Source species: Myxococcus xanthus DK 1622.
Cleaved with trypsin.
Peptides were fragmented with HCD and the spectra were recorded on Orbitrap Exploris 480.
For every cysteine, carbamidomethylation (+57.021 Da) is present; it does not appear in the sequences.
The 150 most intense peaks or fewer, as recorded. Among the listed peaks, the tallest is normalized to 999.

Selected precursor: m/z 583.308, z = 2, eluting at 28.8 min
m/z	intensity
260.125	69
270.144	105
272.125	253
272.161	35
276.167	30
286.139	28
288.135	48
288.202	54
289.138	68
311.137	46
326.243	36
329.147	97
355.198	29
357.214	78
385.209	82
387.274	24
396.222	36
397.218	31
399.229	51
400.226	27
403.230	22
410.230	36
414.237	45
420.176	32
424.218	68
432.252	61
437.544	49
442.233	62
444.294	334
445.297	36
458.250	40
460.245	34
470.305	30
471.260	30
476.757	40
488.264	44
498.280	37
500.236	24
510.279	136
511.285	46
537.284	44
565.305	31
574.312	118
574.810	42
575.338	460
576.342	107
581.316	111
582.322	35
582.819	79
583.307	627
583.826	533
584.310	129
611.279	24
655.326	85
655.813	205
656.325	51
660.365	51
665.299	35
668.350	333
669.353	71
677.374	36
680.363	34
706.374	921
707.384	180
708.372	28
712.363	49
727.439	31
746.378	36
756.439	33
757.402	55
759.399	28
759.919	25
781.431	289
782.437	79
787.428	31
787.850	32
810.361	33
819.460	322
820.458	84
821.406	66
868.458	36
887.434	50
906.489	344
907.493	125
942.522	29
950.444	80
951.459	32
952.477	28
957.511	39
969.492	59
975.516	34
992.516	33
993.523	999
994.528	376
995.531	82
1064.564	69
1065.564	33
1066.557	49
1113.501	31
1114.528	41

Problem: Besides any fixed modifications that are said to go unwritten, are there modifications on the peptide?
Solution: No, none.

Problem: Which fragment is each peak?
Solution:
288.202 → y2 +LR
387.274 → y3 +V
444.294 → y4 +G
575.338 → y5 +M
706.374 → y6 +M
819.460 → y7 +L
410.230 → y7++
906.489 → y8 +S
993.523 → y9 +S
1064.564 → y10 +A
260.125 → b3 +TAS
460.245 → b5 +SL
975.516 → y9-H2O
488.264 → y9-H2O++
329.147 → b4-H2O
442.233 → b5-H2O
574.312 → precursor-H2O++
583.307 → precursor++
445.297 → y4 isotope
574.810 → precursor-H2O++ isotope
576.342 → y5 isotope
820.458 → y7 isotope
907.493 → y8 isotope
994.528 → y9 isotope
995.531 → y9 2nd isotope
1065.564 → y10 isotope

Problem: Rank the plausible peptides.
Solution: TASSLMMGVLR (0.99)

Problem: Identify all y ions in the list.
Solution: y2, y3, y4, y5, y6, y7, y8, y9 and y10.

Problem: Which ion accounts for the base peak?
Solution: m/z: 993.523 | Ion: y9 | Description: the last 9 residues (SSLMMGVLR), charge 1+

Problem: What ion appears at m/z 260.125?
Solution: m/z 260.125 is identified as b3, representing the first 3 residues (TAS), charge 1+.